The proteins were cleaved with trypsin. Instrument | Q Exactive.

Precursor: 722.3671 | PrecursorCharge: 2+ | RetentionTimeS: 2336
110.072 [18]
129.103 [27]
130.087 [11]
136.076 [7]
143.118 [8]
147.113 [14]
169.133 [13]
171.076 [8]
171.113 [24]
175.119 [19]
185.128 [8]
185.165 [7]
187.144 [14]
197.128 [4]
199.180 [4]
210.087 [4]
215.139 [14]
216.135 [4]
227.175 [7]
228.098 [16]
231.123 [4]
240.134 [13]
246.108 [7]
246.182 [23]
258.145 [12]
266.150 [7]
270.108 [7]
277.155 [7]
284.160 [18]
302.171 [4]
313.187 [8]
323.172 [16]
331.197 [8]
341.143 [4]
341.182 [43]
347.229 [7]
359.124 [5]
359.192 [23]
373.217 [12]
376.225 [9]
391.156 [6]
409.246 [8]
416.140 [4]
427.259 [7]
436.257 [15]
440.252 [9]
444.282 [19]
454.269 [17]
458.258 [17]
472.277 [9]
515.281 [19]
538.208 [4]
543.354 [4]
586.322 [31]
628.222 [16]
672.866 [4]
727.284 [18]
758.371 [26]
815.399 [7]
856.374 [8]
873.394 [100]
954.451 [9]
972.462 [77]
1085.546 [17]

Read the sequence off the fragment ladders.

The precursor is at m/z 722.3671, its charge is 2+, and its neutral mass is 1442.720 Da.

We read the y series from the C-terminus, starting from water plus a proton (19.018):
y1 147.113: +128.095 = K
y2 246.182: +99.069 = V
y4 458.258: +212.076 = a gap that could be D + P
y5 515.281: +57.023 = G
y6 586.322: +71.041 = A
y8 758.371: +172.049 = a gap that could be D + G
y9 873.394: +115.023 = D
y10 972.462: +99.068 = V
y11 1085.546: +113.084 = L/I
Gap from the last y ion to MH+: 358.18 = residues left unassigned

From a start of one proton (1.007), the b ions read from the N-terminal end:
b2 171.113: +170.106 = a gap that could be A + V, or G + L/I
b3 258.145: +87.032 = S
b4 359.192: +101.047 = T
b5 472.277: +113.085 = L/I

From these steps alone: <gap 170.106>STLVD<gap 172.049>AG<gap 212.076>VK. Mass does not tell L from I, so L stands for either.

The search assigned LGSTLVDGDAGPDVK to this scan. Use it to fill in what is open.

170.106 = LG (calculated 170.106)
172.049 = GD (calculated 172.048)
212.076 = PD (calculated 212.080)
Total: 1442.725 Da calculated, 1442.720 Da from the precursor.

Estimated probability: 0.99
What each peak is: [(129.103, "y1-H2O+"), (130.087, "y1-NH3+"), (143.118, "a2+"), (147.113, "y1+"), (171.113, "b2+"), (187.144, "TL-CO internal"), (197.128, "TL-H2O internal"), (215.139, "TL internal"), (228.098, "GST-H2O internal"), (240.134, "b3-H2O+"), (246.108, "GST internal"), (246.182, "y2+"), (258.145, "b3+"), (270.108, "GPD internal"), (284.160, "STL-H2O internal"), (302.171, "STL internal"), (331.197, "a4+"), (341.143, "DAGP internal"), (341.182, "b4-H2O+"), (359.192, "b4+"), (440.252, "y4-H2O+"), (444.282, "a5+"), (454.269, "b5-H2O+"), (458.258, "y4+"), (472.277, "b5+"), (515.281, "y5+"), (586.322, "y6+"), (758.371, "y8+"), (856.374, "y9-NH3+"), (873.394, "y9+"), (954.451, "y10-H2O+"), (972.462, "y10+"), (1085.546, "y11+")]